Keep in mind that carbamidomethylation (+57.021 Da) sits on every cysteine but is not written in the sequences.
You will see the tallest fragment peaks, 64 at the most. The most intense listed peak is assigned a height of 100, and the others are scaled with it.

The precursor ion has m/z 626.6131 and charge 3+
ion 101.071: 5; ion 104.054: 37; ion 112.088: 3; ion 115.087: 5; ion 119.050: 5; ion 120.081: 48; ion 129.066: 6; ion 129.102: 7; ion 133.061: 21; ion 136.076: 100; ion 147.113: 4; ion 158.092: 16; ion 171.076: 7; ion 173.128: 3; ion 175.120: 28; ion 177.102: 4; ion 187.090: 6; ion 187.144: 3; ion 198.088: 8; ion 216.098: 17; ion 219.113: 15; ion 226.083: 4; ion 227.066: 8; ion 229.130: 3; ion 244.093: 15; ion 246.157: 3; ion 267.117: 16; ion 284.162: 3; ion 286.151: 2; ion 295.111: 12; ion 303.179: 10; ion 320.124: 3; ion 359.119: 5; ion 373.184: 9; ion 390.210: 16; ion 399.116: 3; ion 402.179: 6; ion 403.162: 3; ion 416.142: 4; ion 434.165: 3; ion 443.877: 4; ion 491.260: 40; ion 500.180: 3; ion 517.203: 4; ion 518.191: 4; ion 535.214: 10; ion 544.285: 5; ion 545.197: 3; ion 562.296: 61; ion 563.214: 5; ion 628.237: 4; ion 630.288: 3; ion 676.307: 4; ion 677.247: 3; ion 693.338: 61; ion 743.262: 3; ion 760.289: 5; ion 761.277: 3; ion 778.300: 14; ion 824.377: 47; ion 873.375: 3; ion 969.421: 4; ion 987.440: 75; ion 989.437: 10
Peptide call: DQDGFNTIYMMATSGAR
Probability: 0.99
Molecular formula: C78H120N22O28S2
Source protein: DNA-directed RNA polymerase subunit beta' (rpoC, A0AA87NRH8)
Protein positions: 679-695
Observed mass: 1876.817 Da
Residues whose order the peaks leave open: D1-Q2
Ion assignments: 101.071: imm Q, 104.054: imm M, 112.088: imm R-17, 120.081: imm F, 129.066: internal-GA, 136.076: imm Y, 158.092: y1-17, 175.120: y1, 216.098: a2, 226.083: b2-18, 227.066: b2-17, 229.130: y2-17, 244.093: b2, 246.157: y2, 267.117: internal-YM-28, 286.151: y3-17, 295.111: internal-YM, 303.179: y3, 320.124: internal-DGF, 359.119: b3, 373.184: y4-17, 390.210: y4, 399.116: b4-17, 416.142: b4, 434.165: internal-DGFN, 491.260: y5, 535.214: a5, 544.285: y6-18, 545.197: b5-18, 562.296: y6, 563.214: b5, 676.307: y7-17, 677.247: b6, 693.338: y7, 760.289: b7-18, 761.277: b7-17, 778.300: b7, 824.377: y8, 873.375: b8-18, 969.421: y9-18, 987.440: y9

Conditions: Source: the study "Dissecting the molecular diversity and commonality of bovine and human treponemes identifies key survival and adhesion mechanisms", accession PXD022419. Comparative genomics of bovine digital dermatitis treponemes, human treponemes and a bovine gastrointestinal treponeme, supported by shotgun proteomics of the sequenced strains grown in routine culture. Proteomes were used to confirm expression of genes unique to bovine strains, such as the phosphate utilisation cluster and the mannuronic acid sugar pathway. Cleaved with trypsin. Acquisition was done on Q Exactive.